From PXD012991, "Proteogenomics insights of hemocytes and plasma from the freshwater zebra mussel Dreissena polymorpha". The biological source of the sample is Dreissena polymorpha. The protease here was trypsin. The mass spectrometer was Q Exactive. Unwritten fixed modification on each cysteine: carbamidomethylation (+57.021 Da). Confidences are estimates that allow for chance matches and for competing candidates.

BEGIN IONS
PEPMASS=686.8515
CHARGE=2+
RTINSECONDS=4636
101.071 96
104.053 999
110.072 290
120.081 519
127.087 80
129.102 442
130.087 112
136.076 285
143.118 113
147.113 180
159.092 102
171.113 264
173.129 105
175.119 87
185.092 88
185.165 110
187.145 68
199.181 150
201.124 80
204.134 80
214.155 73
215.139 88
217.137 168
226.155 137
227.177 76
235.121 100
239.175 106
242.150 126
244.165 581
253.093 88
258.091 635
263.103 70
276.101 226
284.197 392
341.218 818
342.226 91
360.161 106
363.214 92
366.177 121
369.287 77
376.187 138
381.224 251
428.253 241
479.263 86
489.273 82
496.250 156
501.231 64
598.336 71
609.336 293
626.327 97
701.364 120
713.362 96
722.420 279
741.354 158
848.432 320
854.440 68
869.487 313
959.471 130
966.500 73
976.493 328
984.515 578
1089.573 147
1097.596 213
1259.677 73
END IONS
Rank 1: GSMLDFLLDHPK (prob. 0.99)
Mods: none; Chemical formula: C62H97N15O18S; Backbone bonds with an ion: 9 of 11; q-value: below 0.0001; Protein: Tyrosine-protein kinase (DPMN_064940, A0A9D4CD60); Location: 723-734; Organism: Dreissena polymorpha; Observed mass: 1371.688 Da; Stretches of unproven order: G1-M3
What each peak is: y1 147.11, y2 244.17, y3 381.22, y4 496.25, y5 609.34, y6 722.42, y7 869.49, y8 984.52, y9 1097.60, b3 276.10, y1-H2O 129.10, y1-NH3 130.09, y2-H2O 226.16, y3-H2O 363.21, y8-H2O 966.50, b3-H2O 258.09, int(LL-CO) 199.18, int(LL) 227.18, int(HP) 235.12, int(DH) 253.09, int(DF) 263.10, int(MLD) 360.16, int(LDH) 366.18, int(LDF) 376.19, int(LLDH) 479.26, int(LDFL) 489.27, imm(M) 104.05, imm(H) 110.07, imm(F) 120.08